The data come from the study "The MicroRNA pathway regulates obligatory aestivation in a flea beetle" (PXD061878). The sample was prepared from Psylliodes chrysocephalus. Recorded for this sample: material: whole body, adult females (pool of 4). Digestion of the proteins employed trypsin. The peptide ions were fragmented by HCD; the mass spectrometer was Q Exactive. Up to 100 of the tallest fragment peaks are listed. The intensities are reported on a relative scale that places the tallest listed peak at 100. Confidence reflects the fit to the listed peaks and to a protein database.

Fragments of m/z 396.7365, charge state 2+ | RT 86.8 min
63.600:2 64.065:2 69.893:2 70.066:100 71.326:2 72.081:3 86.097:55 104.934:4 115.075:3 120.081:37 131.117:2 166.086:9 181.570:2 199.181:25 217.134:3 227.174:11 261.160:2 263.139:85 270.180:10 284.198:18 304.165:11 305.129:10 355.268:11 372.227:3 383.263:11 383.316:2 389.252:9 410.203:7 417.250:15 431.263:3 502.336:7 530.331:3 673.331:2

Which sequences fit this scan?
1) ILGVFPF, 0.95

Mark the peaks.
70.066: immonium P
263.139: y2
86.097: immonium L/I
120.081: immonium F
199.181: a2
284.198: b3
417.250: internal LGVF
304.165: internal GVF
355.268: a4
383.263: b4
227.174: b2
270.180: internal LGV
166.086: y1
410.203: y3
502.336: a5
72.081: immonium V
530.331: b5

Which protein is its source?
UDP-glucuronosyltransferase (PSYICH_LOCUS963, A0A9P0G785), residues 26 to 32.